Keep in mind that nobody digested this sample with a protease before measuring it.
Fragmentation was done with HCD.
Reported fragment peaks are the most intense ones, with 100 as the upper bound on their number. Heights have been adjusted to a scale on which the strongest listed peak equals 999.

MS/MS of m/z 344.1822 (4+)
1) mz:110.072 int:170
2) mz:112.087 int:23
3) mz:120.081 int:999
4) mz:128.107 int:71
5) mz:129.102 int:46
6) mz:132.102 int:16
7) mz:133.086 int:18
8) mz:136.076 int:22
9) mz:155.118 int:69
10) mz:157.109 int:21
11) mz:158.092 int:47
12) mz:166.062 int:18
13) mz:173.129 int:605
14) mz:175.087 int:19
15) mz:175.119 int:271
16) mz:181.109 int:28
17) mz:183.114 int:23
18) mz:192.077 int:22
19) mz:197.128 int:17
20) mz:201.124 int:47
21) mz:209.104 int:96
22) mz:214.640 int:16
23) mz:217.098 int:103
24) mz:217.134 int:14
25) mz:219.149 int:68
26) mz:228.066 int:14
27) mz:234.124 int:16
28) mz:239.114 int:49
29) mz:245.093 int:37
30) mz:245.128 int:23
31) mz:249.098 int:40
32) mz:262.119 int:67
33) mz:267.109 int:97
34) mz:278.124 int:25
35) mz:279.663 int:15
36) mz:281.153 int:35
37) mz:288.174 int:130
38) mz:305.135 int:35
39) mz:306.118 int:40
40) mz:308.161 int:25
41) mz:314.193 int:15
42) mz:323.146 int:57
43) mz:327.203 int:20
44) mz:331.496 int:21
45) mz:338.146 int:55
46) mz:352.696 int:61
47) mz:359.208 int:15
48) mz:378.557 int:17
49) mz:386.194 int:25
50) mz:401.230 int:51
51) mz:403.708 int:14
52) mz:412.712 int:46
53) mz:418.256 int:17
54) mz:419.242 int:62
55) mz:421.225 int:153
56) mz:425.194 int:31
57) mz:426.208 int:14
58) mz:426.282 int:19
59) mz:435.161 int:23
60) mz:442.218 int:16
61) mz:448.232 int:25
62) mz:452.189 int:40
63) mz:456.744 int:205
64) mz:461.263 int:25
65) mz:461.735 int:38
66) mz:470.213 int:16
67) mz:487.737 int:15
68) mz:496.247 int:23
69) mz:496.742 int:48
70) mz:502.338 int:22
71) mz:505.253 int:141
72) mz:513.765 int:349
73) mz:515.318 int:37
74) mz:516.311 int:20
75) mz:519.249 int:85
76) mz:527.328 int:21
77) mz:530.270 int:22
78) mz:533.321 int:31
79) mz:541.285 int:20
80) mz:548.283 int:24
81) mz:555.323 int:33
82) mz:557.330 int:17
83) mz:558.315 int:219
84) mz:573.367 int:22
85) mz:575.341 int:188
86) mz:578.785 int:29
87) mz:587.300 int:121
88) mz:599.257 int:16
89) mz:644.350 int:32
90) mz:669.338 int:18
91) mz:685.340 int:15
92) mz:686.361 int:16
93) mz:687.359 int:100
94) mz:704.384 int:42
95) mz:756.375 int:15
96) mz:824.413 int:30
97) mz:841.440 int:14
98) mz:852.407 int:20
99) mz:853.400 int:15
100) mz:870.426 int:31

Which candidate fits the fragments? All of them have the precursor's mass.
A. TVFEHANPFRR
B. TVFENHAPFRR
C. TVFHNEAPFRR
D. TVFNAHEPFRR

Answer D: TVFNAHEPFRR. Matching the b and y ions to the spectrum gives 7 for A, 6 for B, 6 for C and 12 for D.

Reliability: 99%
Fragment ions: 110.072 [imm. H] | 112.087 [imm. R-NH3] | 120.081 [imm. F] | 157.109 [y1-H2O] | 158.092 [y1-NH3] | 173.129 [a2] | 175.119 [y1] | 181.109 [int(AH-CO)] | 183.114 [b2-H2O] | 201.124 [b2] | 209.104 [int(AH)] | 217.134 [int(PF-CO)] | 234.124 [int(FN-CO)] | 239.114 [int(HE-CO)] | 245.128 [int(PF)] | 249.098 [int(HE-H2O)] | 262.119 [int(FN)] | 267.109 [int(HE)] | 279.663 [y4-NH3++] | 281.153 [y6+++] | 288.174 [y4++] | 314.193 [y2-NH3] | 323.146 [int(NAH)] | 338.146 [int(AHE)] | 352.696 [y5++] | 401.230 [int(PFR)] | 412.712 [y6-NH3++] | 421.225 [y6++] | 448.232 [y7-NH3++] | 452.189 [int(NAHE)] | 456.744 [y7++] | 461.263 [y3-NH3] | 470.213 [int(FNAH)] | 505.253 [y8-NH3++] | 513.765 [y8++] | 530.270 [int(EPFR)] | 557.330 [y4-H2O] | 558.315 [y4-NH3] | 575.341 [y4] | 578.785 [y9-NH3++] | 587.300 [y9++] | 687.359 [y5-NH3] | 704.384 [y5] | 824.413 [y6-NH3] | 841.440 [y6]